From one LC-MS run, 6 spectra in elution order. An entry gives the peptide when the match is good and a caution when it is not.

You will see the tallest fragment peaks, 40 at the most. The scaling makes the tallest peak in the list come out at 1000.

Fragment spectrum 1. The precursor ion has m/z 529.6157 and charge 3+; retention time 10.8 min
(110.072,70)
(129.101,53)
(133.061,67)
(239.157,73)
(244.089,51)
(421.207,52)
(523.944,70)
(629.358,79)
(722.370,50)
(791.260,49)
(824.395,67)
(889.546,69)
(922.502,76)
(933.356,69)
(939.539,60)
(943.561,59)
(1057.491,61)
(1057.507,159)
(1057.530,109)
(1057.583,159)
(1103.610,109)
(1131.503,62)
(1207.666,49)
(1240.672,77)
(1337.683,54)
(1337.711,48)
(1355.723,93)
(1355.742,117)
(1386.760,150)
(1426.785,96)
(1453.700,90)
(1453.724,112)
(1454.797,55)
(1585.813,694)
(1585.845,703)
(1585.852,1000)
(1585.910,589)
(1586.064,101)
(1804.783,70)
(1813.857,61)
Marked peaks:
133.061: y1 +N
629.358: y11 2+
1386.760: y12 +E
722.370: b6
922.502: b8 +VT
1355.723: b12
1454.797: b13 +V
1240.672: y11-NH3
1103.610: b10-H2O
1337.683: b12-H2O
1426.785: a13
523.944: precursor-NH3 3+
110.072: immonium H
Best candidate: AEEHVRVTKAFSVN
Certainty: high
Close rivals: n/a
PTMs: none
Mass error: +2.5 ppm
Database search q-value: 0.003
Residues whose order the peaks leave open: A1-E2, H4-R6, V7-T8, K9-S12

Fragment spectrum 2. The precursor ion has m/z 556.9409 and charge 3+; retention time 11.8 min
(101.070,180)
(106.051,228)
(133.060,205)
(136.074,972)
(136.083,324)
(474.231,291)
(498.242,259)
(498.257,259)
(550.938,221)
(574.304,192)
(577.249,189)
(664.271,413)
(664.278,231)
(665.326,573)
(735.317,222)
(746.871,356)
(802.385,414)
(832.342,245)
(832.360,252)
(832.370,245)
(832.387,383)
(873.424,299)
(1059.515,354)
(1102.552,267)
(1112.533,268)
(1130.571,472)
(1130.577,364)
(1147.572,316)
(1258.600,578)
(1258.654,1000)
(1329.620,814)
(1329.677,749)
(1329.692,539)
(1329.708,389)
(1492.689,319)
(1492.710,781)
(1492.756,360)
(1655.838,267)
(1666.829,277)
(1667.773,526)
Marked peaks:
106.051: y1 +S
802.385: b7
1059.515: b10 +VTG
1130.571: b11 +A
1258.600: b12 +Q
1329.677: b13 +A
665.326: b13 2+
1492.710: b14 +Y
746.871: b14 2+
1112.533: b11-H2O
1102.552: a11
550.938: precursor-H2O 3+
101.070: immonium Q
136.074: immonium Y
Best candidate: DRKMVGDVTGAQAYAS
Certainty: high
Close rivals: n/a
PTMs: none
Mass error: +4.3 ppm
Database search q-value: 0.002
Residues whose order the peaks leave open: D1-D7, V8-G10

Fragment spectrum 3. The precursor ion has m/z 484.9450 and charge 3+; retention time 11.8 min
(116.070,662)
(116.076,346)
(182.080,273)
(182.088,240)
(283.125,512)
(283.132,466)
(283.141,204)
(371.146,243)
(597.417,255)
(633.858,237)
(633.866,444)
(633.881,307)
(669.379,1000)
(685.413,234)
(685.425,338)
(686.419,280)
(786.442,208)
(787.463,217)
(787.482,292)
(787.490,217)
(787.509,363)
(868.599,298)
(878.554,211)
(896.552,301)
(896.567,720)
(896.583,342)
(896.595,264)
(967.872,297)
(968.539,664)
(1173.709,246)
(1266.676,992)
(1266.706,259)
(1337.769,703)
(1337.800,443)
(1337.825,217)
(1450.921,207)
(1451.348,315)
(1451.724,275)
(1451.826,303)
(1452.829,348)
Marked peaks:
116.070: y1 +P
896.567: b9
1266.706: b13
633.858: b13 2+
1337.769: b14 +A
669.379: b14 2+
878.554: b9-H2O
1452.829: precursor
Best candidate: GAKRVIISAPSADAP
Certainty: low
Close rivals: n/a

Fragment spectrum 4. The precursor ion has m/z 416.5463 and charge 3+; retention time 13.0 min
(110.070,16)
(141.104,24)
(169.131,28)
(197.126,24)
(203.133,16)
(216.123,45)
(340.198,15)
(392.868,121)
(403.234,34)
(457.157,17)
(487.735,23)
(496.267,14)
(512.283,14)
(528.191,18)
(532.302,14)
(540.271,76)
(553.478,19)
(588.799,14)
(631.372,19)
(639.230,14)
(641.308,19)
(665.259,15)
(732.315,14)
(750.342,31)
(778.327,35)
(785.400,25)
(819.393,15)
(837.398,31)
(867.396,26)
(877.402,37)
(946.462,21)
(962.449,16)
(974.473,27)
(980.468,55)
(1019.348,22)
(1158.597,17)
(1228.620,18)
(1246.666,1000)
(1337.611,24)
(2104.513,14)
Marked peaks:
203.133: y2 +IA
340.198: y3 +H
512.283: y5 +TA
867.396: y8 +DCH
980.468: y9 +L
540.271: y10 2+ +V
588.799: y11 2+ +P
392.868: y11 3+
496.267: b5
837.398: b8 +CHT
1158.597: b11 +AHI
962.449: y9-H2O
819.393: b8-H2O
141.104: a2
110.070: immonium H
Best candidate: APVLDCHTAHIA
Certainty: very high
Close rivals: n/a
PTMs: none
Mass error: +3.4 ppm
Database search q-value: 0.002
Residues whose order the peaks leave open: C6-H7

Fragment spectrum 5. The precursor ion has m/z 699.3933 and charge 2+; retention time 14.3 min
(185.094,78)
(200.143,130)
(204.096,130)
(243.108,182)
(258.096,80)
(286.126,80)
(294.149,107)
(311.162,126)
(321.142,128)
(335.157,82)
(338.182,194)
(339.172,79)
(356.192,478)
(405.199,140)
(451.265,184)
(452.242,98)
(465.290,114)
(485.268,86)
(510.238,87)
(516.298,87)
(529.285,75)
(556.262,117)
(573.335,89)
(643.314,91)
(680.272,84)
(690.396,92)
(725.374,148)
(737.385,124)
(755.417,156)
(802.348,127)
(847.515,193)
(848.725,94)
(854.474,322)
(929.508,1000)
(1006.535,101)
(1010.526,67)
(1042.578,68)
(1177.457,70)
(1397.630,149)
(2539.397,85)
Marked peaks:
573.335: y7
929.508: y11
1042.578: y12 +I
243.108: b2 +QN
356.192: b3 +I
338.182: b3-H2O
339.172: b3-NH3
451.265: b4-H2O
452.242: b4-NH3
1006.535: b11-H2O
690.396: precursor-H2O 2+
200.143: int AK
Best candidate: QNIIPASTGAAKAVG
Certainty: high
Close rivals: n/a
PTMs: none
Mass error: +3.3 ppm
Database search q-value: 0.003
Residues whose order the peaks leave open: Q1-N2, P5-T8, G9-G15

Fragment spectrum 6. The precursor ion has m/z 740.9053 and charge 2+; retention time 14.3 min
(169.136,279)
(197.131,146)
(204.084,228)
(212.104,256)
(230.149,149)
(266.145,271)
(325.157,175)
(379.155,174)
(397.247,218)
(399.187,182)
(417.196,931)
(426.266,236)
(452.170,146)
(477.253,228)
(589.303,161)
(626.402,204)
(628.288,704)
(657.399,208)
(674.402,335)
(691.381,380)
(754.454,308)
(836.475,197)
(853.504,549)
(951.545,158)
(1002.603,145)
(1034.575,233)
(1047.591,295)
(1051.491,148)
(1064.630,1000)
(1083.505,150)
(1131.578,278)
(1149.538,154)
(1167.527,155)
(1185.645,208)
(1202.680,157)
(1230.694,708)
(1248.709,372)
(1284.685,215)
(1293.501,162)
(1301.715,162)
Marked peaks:
417.196: y4
628.288: y6 +PN
1185.645: y11
1284.685: y12 +V
691.381: y13 2+ +P
197.131: b2 +VP
397.247: b4 +VT
626.402: b6 +KT
853.504: b8 +NL
1064.630: b10 +PN
1248.709: b12 +PS
674.402: b13 2+ +V
399.187: y4-H2O
836.475: b8-NH3
1047.591: b10-NH3
1230.694: b12-H2O
169.136: a2
212.104: int PN
230.149: int TK
Best candidate: VPVTKTNLPNPSVD
Certainty: very high
Close rivals: n/a
PTMs: none
Mass error: +1.8 ppm
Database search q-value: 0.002
Residues whose order the peaks leave open: K5-T6, N7-L8, P9-N10, P11-S12

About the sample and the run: Sample: Homo sapiens. The sample: run type: fraction series; strain: IHW09052; material: HLA-homozygous B lymphoblastoid cells; medium: RPMI with 15% fetal bovine serum and sodium pyruvate; extract: HLA-DQ-bound peptides (SPVL3 antibody affinity eluate); fraction: RP-HPLC fraction 18. The experiment did not involve protease digestion of the sample. Spectra from TripleTOF 5600.